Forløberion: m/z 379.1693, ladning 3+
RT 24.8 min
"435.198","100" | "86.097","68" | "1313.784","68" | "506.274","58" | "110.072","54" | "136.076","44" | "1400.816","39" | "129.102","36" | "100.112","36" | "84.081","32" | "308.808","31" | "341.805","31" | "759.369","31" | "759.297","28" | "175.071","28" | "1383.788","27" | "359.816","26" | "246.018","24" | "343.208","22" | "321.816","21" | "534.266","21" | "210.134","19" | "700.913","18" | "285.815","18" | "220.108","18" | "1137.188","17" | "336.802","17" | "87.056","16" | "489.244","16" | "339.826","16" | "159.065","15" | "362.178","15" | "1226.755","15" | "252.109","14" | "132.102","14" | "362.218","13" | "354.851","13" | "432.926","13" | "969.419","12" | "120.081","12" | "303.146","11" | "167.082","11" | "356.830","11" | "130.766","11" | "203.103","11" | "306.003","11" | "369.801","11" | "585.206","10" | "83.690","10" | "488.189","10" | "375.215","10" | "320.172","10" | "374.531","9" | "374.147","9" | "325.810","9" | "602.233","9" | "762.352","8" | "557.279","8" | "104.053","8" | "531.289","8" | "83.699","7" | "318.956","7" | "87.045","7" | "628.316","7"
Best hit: YRDVNNHSM, almost certain
PTMs: none | Calculated monoisotopic mass: 1134.4876 Da | Precursor error: -1.4 ppm | Backbone bonds with an ion: 5 of 8 | Protein's organism: Homo sapiens | Precursor neutral mass: 1134.486 Da
Assigned peaks:
Imm-N 87.06
Imm-M 104.05
Imm-H 110.07
Imm-Y 136.08
b2-NH3 303.15
b2 320.17
y3 374.15
b3 435.20
y4 488.19
a4 506.27
b4 534.27
y5-NH3 585.21
y5 602.23
b6 762.35
b8-NH3 969.42

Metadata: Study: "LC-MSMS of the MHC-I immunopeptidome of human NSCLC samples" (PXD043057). Species sampled: Homo sapiens. The sample: material: lung tumor tissue; clinical group: non-small cell lung carcinoma; extract: MHC class I immunoprecipitation (W6/32), eluted peptides. Undigested sample; no protease applied. The instrument was orbitrap.